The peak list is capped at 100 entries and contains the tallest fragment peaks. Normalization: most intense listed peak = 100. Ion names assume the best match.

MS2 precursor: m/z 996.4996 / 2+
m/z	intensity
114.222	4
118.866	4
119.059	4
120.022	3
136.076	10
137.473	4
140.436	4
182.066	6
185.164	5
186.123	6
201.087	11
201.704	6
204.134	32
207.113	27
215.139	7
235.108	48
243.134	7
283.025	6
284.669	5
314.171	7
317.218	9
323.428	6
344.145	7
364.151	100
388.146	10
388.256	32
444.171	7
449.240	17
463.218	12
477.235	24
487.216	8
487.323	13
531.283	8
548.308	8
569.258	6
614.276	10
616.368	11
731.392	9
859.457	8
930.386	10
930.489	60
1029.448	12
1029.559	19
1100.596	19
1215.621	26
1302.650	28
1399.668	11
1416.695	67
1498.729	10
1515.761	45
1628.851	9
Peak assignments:
- 204.13: y2
- 317.22: y3
- 388.26: y4
- 487.32: y5
- 616.37: y6
- 731.39: y7
- 859.46: y8
- 930.49: y9
- 1029.56: y10
- 1100.60: y11
- 1215.62: y12
- 1302.65: y13
- 1416.70: y14
- 1515.76: y15
- 1628.85: y16
- 235.11: b2
- 364.15: b3
- 477.24: b4
- 186.12: y2-18
- 1399.67: y14-17
- 1498.73: y15-17
- 207.11: a2
- 449.24: a4
- 201.09: int AE
- 215.14: int EI-28
- 243.13: int EI
- 314.17: int AEI
- 344.15: int DEV
- 388.15: int NSDA
- 444.17: int AQDE
- 136.08: immonium Y
Leading candidate: YAEIVNSDAVAQDEVAIGK
Assignment confidence: secure, 99%
Competing matches: none close
Modified residues: none
Formula: C86H138N22O32
Theoretical neutral mass: 1990.9848 Da
Precursor error: -0.1 ppm
Protein match: Transcription elongation factor GreA (greA, Q97PT2)
Precursor neutral mass: 1990.985 Da
Stretches of unproven order: Y1-A2, G18-K19

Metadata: Sample origin: Streptococcus pneumoniae. Sample conditions: strain: CCUG 17113; material: intact cells (surface-shaved peptides); medium: Columbia agar with 5% horse blood; time: 18 h (stationary phase); extract: trypsin surface shaving; method: Orbitrap Fusion Lumos, DDA. Digestion enzyme: trypsin.